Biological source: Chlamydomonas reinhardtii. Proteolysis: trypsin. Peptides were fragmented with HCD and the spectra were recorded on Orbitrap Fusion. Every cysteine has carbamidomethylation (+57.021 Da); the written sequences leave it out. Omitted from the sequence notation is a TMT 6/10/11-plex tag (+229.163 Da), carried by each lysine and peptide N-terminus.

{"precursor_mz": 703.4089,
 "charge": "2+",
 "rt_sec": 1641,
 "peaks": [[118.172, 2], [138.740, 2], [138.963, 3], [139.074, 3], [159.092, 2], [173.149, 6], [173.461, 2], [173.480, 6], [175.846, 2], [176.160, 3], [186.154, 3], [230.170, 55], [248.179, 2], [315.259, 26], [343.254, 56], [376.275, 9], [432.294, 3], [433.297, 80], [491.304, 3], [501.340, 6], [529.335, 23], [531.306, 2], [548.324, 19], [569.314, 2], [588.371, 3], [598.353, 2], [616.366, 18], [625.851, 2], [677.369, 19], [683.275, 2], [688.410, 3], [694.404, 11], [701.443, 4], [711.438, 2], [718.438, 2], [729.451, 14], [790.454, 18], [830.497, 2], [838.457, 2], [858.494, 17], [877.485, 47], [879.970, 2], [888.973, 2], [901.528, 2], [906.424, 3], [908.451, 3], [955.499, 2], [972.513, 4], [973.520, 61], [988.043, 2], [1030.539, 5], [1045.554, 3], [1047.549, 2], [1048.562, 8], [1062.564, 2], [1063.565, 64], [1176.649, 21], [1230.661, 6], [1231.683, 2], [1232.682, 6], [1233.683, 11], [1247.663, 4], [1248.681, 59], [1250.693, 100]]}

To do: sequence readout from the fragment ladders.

The precursor at m/z 703.4089, charge 2+, has a neutral mass of 1404.803 Da.

The y series is read from the C-terminus and starts from water plus a proton (19.018):
y1 376.275: +357.257 = K(+229.16)
y2 433.297: +57.022 = G
y3 548.324: +115.027 = D
y4 677.369: +129.045 = E
y5 790.454: +113.085 = L/I
y6 877.485: +87.031 = S
y7 1063.565: +186.080 = W
Delta mass, final y ion to intact peptide (MH+): 342.25 = L/I with the terminal +229.16

b series from the N-terminal end, starting value H+ (1.007):
b1 343.254: +342.247 = L/I with the terminal +229.16
b2 529.335: +186.081 = W
b3 616.366: +87.031 = S
b4 729.451: +113.085 = L/I
b5 858.494: +129.043 = E
b6 973.520: +115.026 = D
b7 1030.539: +57.019 = G
MH+ minus water minus the last b ion: 357.26 = K(+229.16)

Peptide match LWSLEDGK; calc. mass 1404.802 Da. Caveat: nothing in these steps tells L from I.

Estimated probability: 0.99
Peak labels: W immonium = 159.09, intact tag = 230.17, a1 = 315.26, b1 = 343.25, y1 = 376.28, y2 = 433.30, a2 = 501.34, b2 = 529.34, y3 = 548.32, a3 = 588.37, b3-H2O = 598.35, b3 = 616.37, y4 = 677.37, precursor-H2O++ = 694.40, b4-H2O = 711.44, b4 = 729.45, y5 = 790.45, a5 = 830.50, b5 = 858.49, y6 = 877.49, b6 = 973.52, b7 = 1030.54, y7-H2O = 1045.55, y7 = 1063.57